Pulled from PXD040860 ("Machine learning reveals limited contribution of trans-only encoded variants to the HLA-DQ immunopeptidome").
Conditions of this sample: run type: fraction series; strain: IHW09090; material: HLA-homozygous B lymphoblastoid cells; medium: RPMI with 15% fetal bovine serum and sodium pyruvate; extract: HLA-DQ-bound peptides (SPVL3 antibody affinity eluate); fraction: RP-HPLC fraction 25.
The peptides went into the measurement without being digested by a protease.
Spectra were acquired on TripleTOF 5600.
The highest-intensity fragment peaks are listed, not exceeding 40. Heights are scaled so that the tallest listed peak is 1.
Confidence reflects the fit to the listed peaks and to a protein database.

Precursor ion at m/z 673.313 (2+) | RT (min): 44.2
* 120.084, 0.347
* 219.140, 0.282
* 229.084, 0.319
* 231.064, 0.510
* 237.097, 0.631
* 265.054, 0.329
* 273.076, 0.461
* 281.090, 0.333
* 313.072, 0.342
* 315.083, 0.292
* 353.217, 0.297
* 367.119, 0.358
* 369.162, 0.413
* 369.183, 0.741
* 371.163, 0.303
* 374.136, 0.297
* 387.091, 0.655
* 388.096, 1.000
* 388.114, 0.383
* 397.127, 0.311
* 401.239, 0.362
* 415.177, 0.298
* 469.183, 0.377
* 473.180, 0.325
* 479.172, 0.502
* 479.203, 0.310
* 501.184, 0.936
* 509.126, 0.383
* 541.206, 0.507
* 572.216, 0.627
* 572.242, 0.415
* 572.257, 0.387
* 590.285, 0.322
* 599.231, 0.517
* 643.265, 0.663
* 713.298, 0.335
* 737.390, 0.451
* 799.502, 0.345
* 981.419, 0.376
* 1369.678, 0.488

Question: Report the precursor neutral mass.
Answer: First m/z − 1.00728, then × 2: 1344.611 Da.

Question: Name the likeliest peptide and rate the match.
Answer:
  [Acetyl]-DDDIAALVVDNGS | 99%

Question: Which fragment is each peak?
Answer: 590.285 (y6), 273.076 (b2), 388.096 (b3), 501.184 (b4), 572.216 (b5), 643.265 (b6), 374.136 (y4-H2O), 572.257 (y6-H2O)

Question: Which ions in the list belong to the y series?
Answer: y6.

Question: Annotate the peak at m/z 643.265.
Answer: Ion: b6. m/z: 643.265. Corresponds to the first 6 residues (DDDIAA), charge 1+.